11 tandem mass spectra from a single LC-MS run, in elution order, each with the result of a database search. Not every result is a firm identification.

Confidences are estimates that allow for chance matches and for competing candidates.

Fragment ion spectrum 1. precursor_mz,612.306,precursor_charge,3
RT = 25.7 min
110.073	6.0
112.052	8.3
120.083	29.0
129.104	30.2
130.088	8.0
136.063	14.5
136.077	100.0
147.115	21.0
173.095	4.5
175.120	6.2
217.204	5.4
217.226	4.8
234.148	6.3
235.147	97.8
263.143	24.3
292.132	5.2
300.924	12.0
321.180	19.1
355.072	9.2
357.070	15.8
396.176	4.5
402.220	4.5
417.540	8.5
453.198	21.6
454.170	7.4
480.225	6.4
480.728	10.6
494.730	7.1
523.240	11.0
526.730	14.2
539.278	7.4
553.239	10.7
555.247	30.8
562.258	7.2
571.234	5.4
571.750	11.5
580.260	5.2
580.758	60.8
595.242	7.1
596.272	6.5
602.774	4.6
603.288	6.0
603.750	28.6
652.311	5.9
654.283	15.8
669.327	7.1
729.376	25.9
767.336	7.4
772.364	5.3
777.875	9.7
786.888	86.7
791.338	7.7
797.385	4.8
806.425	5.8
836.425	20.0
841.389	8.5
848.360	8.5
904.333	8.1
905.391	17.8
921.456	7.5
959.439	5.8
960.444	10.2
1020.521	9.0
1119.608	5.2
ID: YVDGSGHVVDKETTAEK
Conf.: 99%
Modifications: none | Molecular formula: C78H123N21O30 | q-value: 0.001
Interpreted peaks:
  147.115 y1
  921.456 y8
  1020.521 y9
  1119.608 y10
  729.376 y14^2
  786.888 y15^2
  836.425 y16^2
  263.143 b2
  129.104 y1-18
  130.088 y1-17
  777.875 y15-18^2
  235.147 a2
  173.095 internal-TA
  110.073 immonium H
  136.077 immonium Y

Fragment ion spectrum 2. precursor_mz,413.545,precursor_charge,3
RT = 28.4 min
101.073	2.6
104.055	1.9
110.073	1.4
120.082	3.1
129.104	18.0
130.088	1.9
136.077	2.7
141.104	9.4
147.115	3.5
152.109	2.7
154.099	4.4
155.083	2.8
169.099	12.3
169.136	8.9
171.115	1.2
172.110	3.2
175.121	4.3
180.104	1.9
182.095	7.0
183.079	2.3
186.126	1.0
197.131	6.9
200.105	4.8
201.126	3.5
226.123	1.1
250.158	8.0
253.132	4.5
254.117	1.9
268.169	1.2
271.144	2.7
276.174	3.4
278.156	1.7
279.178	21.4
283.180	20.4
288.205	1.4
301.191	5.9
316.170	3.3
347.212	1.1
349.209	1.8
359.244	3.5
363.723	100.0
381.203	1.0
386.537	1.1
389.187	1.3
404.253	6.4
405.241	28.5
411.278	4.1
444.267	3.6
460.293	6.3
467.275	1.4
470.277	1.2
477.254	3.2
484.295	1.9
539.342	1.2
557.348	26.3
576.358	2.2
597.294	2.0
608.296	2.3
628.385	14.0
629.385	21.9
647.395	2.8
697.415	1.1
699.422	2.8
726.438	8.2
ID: KLNQM(ox)MAQMK
Conf.: 90%
Modifications: oxidation on M5 | Molecular formula: C50H91N15O15S3 | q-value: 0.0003
Interpreted peaks:
  147.115 y1
  278.156 y2
  477.254 y4
  608.296 y5
  484.295 b4
  316.170 b5^2
  129.104 y1-18
  130.088 y1-17
  389.187 y3-17
  101.073 immonium Q
  104.055 immonium M

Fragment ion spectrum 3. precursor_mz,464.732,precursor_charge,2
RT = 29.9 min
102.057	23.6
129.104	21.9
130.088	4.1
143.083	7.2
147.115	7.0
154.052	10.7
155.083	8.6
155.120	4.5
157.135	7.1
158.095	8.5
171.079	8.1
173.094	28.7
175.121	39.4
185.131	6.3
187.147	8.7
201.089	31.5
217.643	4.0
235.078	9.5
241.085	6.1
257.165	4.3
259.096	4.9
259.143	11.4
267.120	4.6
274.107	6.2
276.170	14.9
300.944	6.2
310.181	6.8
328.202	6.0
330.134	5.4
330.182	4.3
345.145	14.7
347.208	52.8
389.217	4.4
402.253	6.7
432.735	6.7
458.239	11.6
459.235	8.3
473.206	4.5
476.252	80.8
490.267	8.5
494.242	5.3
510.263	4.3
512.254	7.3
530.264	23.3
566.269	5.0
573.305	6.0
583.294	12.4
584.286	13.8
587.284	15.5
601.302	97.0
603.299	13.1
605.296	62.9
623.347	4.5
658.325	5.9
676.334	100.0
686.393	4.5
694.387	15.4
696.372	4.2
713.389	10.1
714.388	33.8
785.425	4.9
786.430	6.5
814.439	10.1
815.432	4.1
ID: SM(ox)AIEAYK
Conf.: 90%
Modifications: oxidation on M2 | Molecular formula: C40H65N9O14S | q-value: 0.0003
Interpreted peaks:
  147.115 y1
  310.181 y2
  510.263 y4
  623.347 y5
  694.387 y6
  235.078 b2
  129.104 y1-18
  130.088 y1-17
  171.079 b2-64
  432.735 prec-64^2
  102.057 immonium E
Likely interfering peptide: KQASDAIAEEATR/3 at m/z 463.91, with y1 175.121, b2 257.165, y2 276.170, b3 328.202, y3 347.208, y4 476.252, b5 530.264, b6 601.302, y5 605.296, y6 676.334, b7 714.388, b8 785.425

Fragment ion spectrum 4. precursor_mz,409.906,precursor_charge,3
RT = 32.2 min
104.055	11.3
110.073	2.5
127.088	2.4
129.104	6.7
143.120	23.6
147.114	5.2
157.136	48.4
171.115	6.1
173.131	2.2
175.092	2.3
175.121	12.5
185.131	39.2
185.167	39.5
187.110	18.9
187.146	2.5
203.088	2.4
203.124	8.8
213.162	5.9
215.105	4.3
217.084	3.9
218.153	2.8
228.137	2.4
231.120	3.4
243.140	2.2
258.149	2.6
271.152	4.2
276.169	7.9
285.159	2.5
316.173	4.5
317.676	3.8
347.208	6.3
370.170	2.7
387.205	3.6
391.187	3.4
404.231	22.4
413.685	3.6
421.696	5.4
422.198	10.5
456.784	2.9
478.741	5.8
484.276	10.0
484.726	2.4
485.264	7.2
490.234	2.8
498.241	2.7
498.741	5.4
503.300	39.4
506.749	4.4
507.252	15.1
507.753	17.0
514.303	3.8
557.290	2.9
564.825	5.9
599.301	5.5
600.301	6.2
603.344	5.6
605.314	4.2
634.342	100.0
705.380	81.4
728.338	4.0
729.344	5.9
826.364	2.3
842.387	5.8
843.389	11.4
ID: VTDEGLKGPIAK
Conf.: 90%
Modifications: none | Molecular formula: C54H94N14O18 | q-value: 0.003
Interpreted peaks:
  147.114 y1
  218.153 y2
  456.784 y9^2
  514.303 y10^2
  564.825 y11^2
  129.104 y1-18
  173.131 a2
  404.231 prec-17^3
Likely interfering peptide: LVGLNEDHATR/3 at m/z 408.89, with y1 175.121, b2 213.162, y2 276.169, y3 347.208, y5 599.301, y6 728.338, y7 842.387

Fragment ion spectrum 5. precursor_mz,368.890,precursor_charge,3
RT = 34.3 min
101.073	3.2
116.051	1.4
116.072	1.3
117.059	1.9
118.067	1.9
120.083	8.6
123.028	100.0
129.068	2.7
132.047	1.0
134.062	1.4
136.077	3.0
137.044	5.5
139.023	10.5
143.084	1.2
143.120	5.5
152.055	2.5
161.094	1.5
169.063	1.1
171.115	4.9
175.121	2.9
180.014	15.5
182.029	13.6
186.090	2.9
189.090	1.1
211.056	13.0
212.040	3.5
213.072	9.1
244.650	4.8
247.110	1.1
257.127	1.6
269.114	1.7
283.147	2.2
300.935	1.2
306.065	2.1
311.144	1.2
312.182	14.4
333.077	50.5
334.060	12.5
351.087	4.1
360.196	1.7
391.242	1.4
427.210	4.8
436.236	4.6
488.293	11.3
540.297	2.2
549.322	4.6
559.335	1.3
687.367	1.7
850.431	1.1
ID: KVIVFAQGDK
Conf.: 60%
Alternative assignments: another sequence or form, probability 40%
Interpreted peaks:
  120.083 immonium F

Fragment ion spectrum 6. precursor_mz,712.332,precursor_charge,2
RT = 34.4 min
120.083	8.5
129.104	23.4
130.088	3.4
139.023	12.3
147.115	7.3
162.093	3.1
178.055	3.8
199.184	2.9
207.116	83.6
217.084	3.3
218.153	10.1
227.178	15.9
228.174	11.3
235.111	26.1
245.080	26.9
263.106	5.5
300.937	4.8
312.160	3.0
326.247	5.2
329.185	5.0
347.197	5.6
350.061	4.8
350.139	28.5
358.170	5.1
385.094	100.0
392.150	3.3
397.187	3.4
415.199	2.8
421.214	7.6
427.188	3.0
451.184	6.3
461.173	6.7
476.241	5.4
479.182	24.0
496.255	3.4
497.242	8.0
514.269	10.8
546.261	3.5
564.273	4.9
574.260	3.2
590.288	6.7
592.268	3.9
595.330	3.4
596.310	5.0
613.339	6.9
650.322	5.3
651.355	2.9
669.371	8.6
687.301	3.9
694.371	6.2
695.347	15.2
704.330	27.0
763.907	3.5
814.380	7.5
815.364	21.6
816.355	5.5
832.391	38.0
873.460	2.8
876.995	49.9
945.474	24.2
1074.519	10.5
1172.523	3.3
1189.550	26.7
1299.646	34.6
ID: SFDEIQNNEEAK
Conf.: 99%
Modifications: none | Molecular formula: C59H90N16O25 | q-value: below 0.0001
Interpreted peaks:
  147.115 y1
  218.153 y2
  347.197 y3
  476.241 y4
  590.288 y5
  704.330 y6
  832.391 y7
  945.474 y8
  1074.519 y9
  1189.550 y10
  235.111 b2
  350.139 b3
  479.182 b4
  592.268 b5
  129.104 y1-18
  130.088 y1-17
  329.185 y3-18
  687.301 y6-17
  814.380 y7-18
  815.364 y7-17
  1172.523 y10-17
  461.173 b4-18
  574.260 b5-18
  816.355 b7-18
  207.116 a2
  564.273 a5
  217.084 internal-DE-28
  245.080 internal-DE
  263.106 internal-FD
  392.150 internal-FDE
  120.083 immonium F

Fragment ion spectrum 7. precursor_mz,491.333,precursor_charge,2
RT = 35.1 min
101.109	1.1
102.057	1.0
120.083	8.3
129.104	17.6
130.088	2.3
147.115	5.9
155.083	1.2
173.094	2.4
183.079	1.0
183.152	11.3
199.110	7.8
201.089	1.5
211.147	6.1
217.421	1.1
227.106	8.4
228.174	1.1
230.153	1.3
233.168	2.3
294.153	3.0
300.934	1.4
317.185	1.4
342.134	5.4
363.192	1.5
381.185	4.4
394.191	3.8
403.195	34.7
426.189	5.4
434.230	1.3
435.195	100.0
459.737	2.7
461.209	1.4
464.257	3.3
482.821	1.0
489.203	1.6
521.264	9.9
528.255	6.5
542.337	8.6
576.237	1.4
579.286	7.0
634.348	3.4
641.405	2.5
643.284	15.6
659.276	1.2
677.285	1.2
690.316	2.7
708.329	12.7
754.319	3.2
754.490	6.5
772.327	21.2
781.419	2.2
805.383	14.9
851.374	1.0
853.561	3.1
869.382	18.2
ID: KVIVPQGLK
Conf.: 90%
Modifications: none | Molecular formula: C46H84N12O11 | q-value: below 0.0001
Interpreted peaks:
  147.115 y1
  542.337 y5
  641.405 y6
  754.490 y7
  853.561 y8
  228.174 b2
  129.104 y1-18
  130.088 y1-17
  211.147 b2-17
  101.109 a1
  482.821 prec-17^2
Likely interfering peptide: EAFISASEK/2 at m/z 491.25, with b2 201.089, y3 363.192, y4 434.230, y5 521.264, y6 634.348, y7 781.419

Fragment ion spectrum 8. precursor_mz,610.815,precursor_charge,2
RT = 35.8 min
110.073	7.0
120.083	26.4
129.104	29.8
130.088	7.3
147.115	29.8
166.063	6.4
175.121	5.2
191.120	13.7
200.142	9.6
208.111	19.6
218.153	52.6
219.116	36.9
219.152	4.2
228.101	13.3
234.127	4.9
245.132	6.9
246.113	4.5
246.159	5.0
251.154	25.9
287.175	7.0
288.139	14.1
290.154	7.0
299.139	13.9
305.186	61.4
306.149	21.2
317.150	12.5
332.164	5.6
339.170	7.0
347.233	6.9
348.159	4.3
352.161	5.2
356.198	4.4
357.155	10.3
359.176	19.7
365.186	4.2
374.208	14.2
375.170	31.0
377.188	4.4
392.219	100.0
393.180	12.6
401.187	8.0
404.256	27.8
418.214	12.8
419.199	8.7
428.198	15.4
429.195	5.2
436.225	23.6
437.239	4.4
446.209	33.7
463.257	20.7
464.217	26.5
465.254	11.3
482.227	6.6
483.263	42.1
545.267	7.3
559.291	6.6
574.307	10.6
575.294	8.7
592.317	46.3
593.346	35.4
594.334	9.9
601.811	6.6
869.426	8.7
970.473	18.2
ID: LHTFYPSEAR
Conf.: 90%
Modifications: none | Molecular formula: C56H81N15O16 | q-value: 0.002
Interpreted peaks:
  175.121 y1
  246.159 y2
  559.291 y5
  869.426 y7
  970.473 y8
  251.154 b2
  545.267 y9-18^2
  601.811 prec-18^2
  110.073 immonium H
  120.083 immonium F

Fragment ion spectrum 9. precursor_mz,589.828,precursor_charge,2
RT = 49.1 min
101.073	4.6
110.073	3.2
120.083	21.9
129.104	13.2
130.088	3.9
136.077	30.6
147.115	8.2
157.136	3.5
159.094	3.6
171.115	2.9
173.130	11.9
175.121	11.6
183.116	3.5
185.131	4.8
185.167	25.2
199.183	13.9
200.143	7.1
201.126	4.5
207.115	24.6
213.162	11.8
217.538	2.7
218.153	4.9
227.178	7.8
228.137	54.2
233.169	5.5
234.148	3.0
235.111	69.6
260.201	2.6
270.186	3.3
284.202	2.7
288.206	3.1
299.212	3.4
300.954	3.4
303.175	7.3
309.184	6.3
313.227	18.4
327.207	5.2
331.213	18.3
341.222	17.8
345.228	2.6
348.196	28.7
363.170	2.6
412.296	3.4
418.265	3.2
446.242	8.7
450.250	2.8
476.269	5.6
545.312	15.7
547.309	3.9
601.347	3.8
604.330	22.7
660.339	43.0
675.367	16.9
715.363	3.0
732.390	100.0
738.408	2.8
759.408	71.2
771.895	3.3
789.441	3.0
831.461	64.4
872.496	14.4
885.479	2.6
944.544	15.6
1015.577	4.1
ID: YAIVGAGAMGLR
Conf.: 99%
Modifications: none | Molecular formula: C52H87N15O14S | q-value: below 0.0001
Interpreted peaks:
  175.121 y1
  288.206 y2
  345.228 y3
  476.269 y4
  547.309 y5
  604.330 y6
  675.367 y7
  732.390 y8
  831.461 y9
  944.544 y10
  1015.577 y11
  235.111 b2
  348.196 b3
  715.363 y8-17
  207.115 a2
  157.136 internal-AI-28
  171.115 internal-GL
  185.131 internal-AI
  185.167 internal-IV-28
  213.162 internal-IV
  228.137 internal-VGA
  270.186 internal-IVG
  284.202 internal-AIV
  341.222 internal-AIVG
  136.077 immonium Y

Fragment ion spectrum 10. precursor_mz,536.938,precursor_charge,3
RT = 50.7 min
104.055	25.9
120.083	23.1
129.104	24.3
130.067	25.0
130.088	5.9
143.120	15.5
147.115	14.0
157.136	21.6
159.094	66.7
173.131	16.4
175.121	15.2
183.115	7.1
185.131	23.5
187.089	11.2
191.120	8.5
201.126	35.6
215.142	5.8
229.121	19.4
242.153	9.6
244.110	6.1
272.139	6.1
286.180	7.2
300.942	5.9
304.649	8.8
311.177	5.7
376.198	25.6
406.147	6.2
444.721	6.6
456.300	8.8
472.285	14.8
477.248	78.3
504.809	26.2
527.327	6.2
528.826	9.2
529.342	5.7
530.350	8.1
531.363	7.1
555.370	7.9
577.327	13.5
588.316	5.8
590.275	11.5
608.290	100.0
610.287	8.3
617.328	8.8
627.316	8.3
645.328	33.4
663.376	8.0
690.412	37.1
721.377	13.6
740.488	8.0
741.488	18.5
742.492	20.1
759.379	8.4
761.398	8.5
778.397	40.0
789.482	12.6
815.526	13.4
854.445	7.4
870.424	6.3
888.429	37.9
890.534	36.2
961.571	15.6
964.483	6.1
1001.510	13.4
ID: KDNSSIWGIMTSNR
Conf.: 99%
Modifications: none | Molecular formula: C67H109N21O23S | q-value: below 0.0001
Interpreted peaks:
  175.121 y1
  376.198 y3
  477.248 y4
  608.290 y5
  304.649 y5^2
  721.377 y6
  778.397 y7
  964.483 y8
  645.328 b6
  888.429 b8
  444.721 b8^2
  1001.510 b9
  272.139 y2-17
  590.275 y5-18
  627.316 b6-18
  870.424 b8-18
  173.131 internal-SI-28
  183.115 internal-SI-18
  201.126 internal-SI
  244.110 internal-WG
  104.055 immonium M
  159.094 immonium W
Likely interfering peptide: IATVISELTK/2 at m/z 537.83, with y1 147.115, b2 185.131, b3 286.180, y5 577.327, y6 690.412, y7 789.482, y8 890.534, y9 961.571

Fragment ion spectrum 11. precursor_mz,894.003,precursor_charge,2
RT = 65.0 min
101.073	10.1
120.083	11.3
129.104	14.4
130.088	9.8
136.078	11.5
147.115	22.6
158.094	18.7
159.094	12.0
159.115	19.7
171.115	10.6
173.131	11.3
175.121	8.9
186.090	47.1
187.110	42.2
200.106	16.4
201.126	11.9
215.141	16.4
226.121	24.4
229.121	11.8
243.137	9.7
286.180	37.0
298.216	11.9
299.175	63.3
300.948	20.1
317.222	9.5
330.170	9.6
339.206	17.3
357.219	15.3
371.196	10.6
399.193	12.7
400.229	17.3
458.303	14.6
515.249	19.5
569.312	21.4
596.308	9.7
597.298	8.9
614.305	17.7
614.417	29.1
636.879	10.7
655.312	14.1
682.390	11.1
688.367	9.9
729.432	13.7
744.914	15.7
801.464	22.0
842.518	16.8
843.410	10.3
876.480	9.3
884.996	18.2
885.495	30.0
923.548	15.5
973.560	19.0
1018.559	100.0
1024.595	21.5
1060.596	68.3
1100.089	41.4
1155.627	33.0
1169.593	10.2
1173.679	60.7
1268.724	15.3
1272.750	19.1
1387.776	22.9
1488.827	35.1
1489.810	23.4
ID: NALTDVLSMIDRPTIK
Conf.: 99%
Modifications: none | Molecular formula: C77H135N21O25S | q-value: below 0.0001
Interpreted peaks:
  147.115 y1
  458.303 y4
  729.432 y6
  842.518 y7
  973.560 y8
  1060.596 y9
  1173.679 y10
  1272.750 y11
  636.879 y11^2
  1387.776 y12
  1488.827 y13
  744.914 y13^2
  801.464 y14^2
  186.090 b2
  299.175 b3
  515.249 b5
  129.104 y1-18
  130.088 y1-17
  596.308 b6-18
  597.298 b6-17
  158.094 a2
  884.996 prec-18^2
  885.495 prec-17^2
  173.131 internal-LS-28
  201.126 internal-LS
  215.141 internal-LT
  229.121 internal-ID
  286.180 internal-ALT
  330.170 internal-LTD

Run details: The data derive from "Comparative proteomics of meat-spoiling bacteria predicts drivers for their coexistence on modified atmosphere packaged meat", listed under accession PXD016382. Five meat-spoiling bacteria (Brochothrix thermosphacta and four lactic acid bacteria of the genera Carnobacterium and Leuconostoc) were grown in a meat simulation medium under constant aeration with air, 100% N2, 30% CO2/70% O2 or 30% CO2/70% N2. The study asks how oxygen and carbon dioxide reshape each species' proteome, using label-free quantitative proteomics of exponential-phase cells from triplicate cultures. Sample details: material: bacterial cells; medium: meat simulation medium; time: exponential growth phase. Digest: trypsin. Spectra were acquired by HCD fragmentation; the instrument was Q Exactive HF-X.